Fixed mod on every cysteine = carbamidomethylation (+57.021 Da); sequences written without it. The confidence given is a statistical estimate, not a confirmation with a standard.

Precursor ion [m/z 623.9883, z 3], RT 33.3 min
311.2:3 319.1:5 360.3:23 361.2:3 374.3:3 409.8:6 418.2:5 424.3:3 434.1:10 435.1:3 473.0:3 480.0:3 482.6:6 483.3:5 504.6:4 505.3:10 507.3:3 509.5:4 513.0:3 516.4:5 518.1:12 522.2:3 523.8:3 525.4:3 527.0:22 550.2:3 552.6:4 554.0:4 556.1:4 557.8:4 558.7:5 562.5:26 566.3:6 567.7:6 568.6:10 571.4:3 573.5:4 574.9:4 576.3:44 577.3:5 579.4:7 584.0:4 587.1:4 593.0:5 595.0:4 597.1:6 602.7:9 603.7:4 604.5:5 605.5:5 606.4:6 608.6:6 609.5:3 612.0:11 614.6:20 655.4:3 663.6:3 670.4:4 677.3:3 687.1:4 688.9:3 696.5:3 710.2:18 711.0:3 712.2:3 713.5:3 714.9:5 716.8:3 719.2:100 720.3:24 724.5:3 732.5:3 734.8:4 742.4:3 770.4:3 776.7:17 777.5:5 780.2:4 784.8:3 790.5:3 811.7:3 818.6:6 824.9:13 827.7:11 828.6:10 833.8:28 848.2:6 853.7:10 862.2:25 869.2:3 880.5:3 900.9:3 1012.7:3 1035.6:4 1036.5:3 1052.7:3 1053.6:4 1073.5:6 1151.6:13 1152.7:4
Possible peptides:
#1 FGNDPVLHTAVPTM[Oxidation]LGGK	0.98
Formula: C83H132N22O25S; Monoisotopic mass: 1868.9455 Da; Precursor error: -1.3 ppm; Bond coverage: 6 of 17; From protein: Uncharacterized protein (Tb07.13M20.300, Q57YB5); Protein positions: 74-91
Labelled peaks: 719.2: y7+ or y14++, 576.3: b11++, 833.8: y16++ or b16++, 862.2: y17++ or b17++, 360.3: y7++, 527.0: b10++, 710.2: y14-H2O++, 776.7: y15++, 1151.6: b11+, 518.1: y15+++ or b10-H2O++, 612.0: y12-H2O++, 434.1: b4+, 319.1: b3+, 1152.7: b11+ M+1, 374.3: y4+, 435.1: b4+ M+1, 1052.7: b10+, 880.5: b8+

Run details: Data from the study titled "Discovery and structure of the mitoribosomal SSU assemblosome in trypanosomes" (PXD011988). The sample comes from Trypanosoma brucei brucei TREU927. Conditions of this sample: strain: TREU927; material: affinity-purified mitoribosomal small subunit assembly intermediate. Digested with trypsin. The mass spectrometer was LTQ Orbitrap Elite. Expect fragment mass errors of up to 0.5 m/z.